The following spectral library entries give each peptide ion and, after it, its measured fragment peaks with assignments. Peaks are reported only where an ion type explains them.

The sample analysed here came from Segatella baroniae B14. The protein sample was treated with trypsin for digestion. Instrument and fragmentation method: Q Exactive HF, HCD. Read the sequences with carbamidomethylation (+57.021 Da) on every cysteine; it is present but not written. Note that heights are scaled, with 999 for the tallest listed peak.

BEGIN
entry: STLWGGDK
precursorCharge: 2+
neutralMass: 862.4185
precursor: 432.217
| mass/charge | INTENSITY | label |
| --- | --- | --- |
| 60.045 | 83 | a1 |
| 74.061 | 57 | Imm-T |
| 84.081 | 100 | Imm-K-NH3 |
| 86.097 | 999 | Imm-L/I |
| 129.102 | 148 | y1-H2O |
| 130.086 | 77 | y1-NH3 |
| 147.113 | 157 | y1 |
| 159.092 | 143 | Imm-W |
| 161.092 | 243 | a2 |
| 171.076 | 97 | b2-H2O |
| 187.144 | 136 | int TL-CO |
| 189.087 | 197 | b2 |
| 197.129 | 42 | int TL-H2O |
| 215.139 | 38 | int TL |
| 244.132 | 22 | y2-H2O |
| 262.140 | 51 | y2 |
| 272.175 | 49 | int LW-CO |
| 273.120 | 23 | y5-NH3²⁺ |
| 284.160 | 111 | b3-H2O |
| 300.170 | 48 | int LW |
| 319.161 | 88 | y3 |
| 376.182 | 417 | y4 |
| 416.157 | 53 | int WGGD |
| 544.252 | 23 | y5-H2O |
| 562.262 | 450 | y5 |
| 675.346 | 225 | y6 |
END
Confidence: secure, 99%